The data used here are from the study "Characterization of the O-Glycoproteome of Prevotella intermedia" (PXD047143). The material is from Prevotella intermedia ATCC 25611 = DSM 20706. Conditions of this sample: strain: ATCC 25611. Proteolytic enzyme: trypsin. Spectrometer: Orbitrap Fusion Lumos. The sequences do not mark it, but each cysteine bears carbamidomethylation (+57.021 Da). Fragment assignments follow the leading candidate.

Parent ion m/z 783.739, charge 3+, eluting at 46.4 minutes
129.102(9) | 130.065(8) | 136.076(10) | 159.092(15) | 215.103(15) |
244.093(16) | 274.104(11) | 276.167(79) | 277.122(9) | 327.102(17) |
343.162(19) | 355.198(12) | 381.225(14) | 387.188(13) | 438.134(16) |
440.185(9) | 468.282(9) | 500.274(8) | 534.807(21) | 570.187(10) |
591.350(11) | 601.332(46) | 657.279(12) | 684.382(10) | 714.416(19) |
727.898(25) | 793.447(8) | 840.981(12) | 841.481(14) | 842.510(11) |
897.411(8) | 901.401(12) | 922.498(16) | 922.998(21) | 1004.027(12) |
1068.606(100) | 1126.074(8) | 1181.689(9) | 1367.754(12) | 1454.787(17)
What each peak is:
276.167: y(2)+ +TR
601.332: y(5)+ +PLD
714.416: y(6)+ +L
842.510: y(7)+ +K
1068.606: y(9)+ +PE
534.807: y(9)++
1181.689: y(10)+ +I
591.350: y(10)++
1367.754: y(12)+ +GE
684.382: y(12)++
1454.787: y(13)+ +S
727.898: y(13)++
840.981: y(15)++ +IL
922.498: y(16)++ +M[+31.9898]
1004.027: y(17)++ +Y
215.103: b(2)+ +VD
343.162: b(3)+ +Q
244.093: internal-DQ
274.104: internal-SGE
277.122: internal-M[+31.9898]I
327.102: internal-YM[+31.9898]
355.198: internal-PEK
387.188: internal-LSGE
440.185: internal-YM[+31.9898]I
468.282: internal-IPEK
570.187: internal-DQYM[+31.9898]
136.076: Imm-Y
841.481: y(15)++ isotope
922.998: y(16)++ isotope
ID: VDQYM[+31.9898]ILSGEIPEKLPLDTR
Certainty: good
Mods: dioxidation on M5 | Molecular formula: C103H169N25O35S | Cleavages seen: 12 of 19 | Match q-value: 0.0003 | Precursor neutral mass: 2348.195 Da | Order taken from the database: V1-D2, G9-E10, P12-E13, P16-D18, T19-R20